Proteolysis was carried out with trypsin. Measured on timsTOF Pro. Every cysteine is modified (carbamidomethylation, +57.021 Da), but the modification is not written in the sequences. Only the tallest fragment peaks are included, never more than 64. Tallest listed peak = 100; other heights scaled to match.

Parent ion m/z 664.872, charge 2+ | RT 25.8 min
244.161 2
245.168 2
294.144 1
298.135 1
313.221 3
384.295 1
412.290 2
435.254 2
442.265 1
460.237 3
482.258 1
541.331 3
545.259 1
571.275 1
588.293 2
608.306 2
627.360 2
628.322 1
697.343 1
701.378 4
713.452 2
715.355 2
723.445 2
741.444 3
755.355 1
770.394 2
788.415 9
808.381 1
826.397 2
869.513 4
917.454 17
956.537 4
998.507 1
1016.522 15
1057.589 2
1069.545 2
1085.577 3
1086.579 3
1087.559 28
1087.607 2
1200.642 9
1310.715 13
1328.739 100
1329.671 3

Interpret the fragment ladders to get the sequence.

The precursor's neutral mass is 1327.729 Da, given m/z 664.872 and charge 2+.

In the y series, reading runs from the C-terminus and begins at water plus a proton (19.018):
y2 244.161: +225.143 = possibly K + P
y4 460.237: +216.076 = possibly D + T, or E + S
y5 588.293: +128.056 = Q
y6 701.378: +113.085 = L/I
y7 788.415: +87.037 = S
y8 917.454: +129.039 = E
y9 1016.522: +99.068 = V
y10 1087.559: +71.037 = A
y11 1200.642: +113.083 = L/I
Last y ion to MH+: 128.09 = K

From a start of one proton (1.007), the b ions read from the N-terminal end:
b(n) 313.221: +312.214 = a gap consistent with R + R
b(n) 412.290: +99.069 = V
b(n) 541.331: +129.041 = E
b(n) 741.444: +200.113 = possibly L/I + S, or T + V
b(n) 869.513: +128.069 = Q
b(n) 956.537: +87.024 = S
b(n) 1085.577: +129.040 = E
Subtract the last b ion from the whole peptide (MH+, less water): 225.15 = possibly K + P

From these steps alone: KLAVESLQSE[225.143]. Mass does not tell L from I, so L stands for either.

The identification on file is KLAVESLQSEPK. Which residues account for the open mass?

225.143 Da is PK, whose residues add up to 225.148.
The whole peptide comes to 1327.735 Da, against 1327.729 measured.

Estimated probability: 99%
Interpreted peaks:
244.161: y2
313.221: b3
384.295: a4
412.290: b4
435.254: b8^2+
460.237: y4
541.331: b5
571.275: y5-NH3
588.293: y5
701.378: y6
713.452: a7
723.445: b7-H2O
741.444: b7
770.394: y7-H2O
788.415: y7
869.513: b8
917.454: y8
956.537: b9
998.507: y9-H2O
1016.522: y9
1057.589: a10
1069.545: y10-H2O
1085.577: b10
1086.579: b10 isotope
1087.559: y10
1200.642: y11
1328.739: precursor